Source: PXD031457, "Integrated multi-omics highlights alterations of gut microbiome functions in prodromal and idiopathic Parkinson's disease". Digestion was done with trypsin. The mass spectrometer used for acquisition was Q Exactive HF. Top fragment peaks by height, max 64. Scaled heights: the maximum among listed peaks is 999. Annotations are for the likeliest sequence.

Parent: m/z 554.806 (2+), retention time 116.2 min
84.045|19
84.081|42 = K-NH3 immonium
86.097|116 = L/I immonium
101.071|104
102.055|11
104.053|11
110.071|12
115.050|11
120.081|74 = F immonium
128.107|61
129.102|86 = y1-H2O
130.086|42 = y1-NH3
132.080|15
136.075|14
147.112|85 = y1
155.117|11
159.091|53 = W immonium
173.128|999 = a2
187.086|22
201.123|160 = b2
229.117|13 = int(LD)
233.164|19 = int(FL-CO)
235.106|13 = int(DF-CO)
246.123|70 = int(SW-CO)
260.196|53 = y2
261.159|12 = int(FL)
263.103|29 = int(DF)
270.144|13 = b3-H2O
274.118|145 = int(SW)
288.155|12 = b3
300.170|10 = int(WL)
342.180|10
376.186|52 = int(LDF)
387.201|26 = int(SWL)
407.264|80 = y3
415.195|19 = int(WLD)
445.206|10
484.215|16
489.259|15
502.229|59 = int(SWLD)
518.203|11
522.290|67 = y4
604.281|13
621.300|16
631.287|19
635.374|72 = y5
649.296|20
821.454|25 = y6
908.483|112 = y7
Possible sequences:
1) TVSWLDFLK - 99%
Elemental formula: C54H81N11O14 | Monoisotopic mass: 1107.5964 Da | Intensity explained: 86% | Backbone bonds with an ion: 7 of 8 | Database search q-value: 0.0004 | Observed mass: 1107.597 Da